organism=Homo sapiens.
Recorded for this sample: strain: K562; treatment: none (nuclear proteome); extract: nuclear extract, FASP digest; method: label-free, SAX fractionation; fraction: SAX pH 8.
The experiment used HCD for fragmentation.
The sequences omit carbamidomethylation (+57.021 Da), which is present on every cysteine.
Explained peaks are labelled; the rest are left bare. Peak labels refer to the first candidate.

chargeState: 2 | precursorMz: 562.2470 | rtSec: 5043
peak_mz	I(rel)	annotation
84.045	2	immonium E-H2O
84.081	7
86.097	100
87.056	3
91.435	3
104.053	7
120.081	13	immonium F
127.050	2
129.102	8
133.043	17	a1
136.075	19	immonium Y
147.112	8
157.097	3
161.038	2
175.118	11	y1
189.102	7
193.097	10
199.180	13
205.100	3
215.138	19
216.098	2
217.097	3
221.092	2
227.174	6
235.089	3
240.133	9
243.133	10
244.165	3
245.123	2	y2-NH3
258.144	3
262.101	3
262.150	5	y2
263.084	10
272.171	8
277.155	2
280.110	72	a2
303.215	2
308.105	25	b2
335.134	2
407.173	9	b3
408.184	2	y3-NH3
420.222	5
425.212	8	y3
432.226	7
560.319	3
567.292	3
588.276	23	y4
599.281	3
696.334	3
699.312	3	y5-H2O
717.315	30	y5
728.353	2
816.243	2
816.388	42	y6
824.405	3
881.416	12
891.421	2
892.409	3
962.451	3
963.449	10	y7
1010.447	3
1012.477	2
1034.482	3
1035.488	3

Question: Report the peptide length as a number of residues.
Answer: 8 residues in total.

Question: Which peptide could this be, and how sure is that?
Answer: CFVEYYSR (prob. 0.99)

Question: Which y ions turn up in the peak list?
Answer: y1, y2, y3, y4, y5, y6 and y7.

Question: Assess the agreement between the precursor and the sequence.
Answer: With a calculated m/z of 562.2475, the error comes to -0.9 ppm.

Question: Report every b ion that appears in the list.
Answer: b2 and b3.